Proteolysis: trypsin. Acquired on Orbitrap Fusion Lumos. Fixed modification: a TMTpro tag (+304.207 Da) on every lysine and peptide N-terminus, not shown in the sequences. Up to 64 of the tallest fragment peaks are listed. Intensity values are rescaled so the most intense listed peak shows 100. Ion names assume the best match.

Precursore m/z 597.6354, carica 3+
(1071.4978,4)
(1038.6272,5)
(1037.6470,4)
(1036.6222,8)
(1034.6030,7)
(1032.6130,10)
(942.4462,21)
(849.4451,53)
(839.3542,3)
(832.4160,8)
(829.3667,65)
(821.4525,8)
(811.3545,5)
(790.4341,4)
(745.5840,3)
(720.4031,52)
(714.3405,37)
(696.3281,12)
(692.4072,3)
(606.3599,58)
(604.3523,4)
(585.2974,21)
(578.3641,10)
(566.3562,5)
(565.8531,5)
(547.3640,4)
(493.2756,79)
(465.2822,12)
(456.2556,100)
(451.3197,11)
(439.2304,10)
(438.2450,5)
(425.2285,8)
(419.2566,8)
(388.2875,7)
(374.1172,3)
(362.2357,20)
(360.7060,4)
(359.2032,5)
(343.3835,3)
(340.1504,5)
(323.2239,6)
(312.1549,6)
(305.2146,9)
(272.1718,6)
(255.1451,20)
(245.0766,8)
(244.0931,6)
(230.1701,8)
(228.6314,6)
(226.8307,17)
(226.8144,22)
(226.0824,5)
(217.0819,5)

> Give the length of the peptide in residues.
Peptide length = 13 residues.

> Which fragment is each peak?
y2 at 272.1718 | y3 at 359.2032 | y4 at 456.2556 | y4++ at 228.6314 | y5 at 585.2974 | y6 at 714.3405 | y7 at 829.3667 | y8 at 942.4462 | y9 at 1071.4978 | b1 at 362.2357 | b2 at 493.2756 | b3 at 606.3599 | b4 at 720.4031 | b5 at 849.4451 | y2-NH3 at 255.1451 | y4-H2O at 438.2450 | y4-NH3 at 439.2304 | y6-H2O at 696.3281 | y7-H2O at 811.3545 | b5-NH3 at 832.4160 | a2 at 465.2822 | a3 at 578.3641 | a4 at 692.4072 | a5 at 821.4525 | DE-CO internal at 217.0819 | NE-H2O internal at 226.0824 | NE internal at 244.0931 | DE internal at 245.0766 | DEE internal at 374.1172 | cleaved tag at 305.2146

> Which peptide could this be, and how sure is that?
GMLNELDEEPSPR (0.99)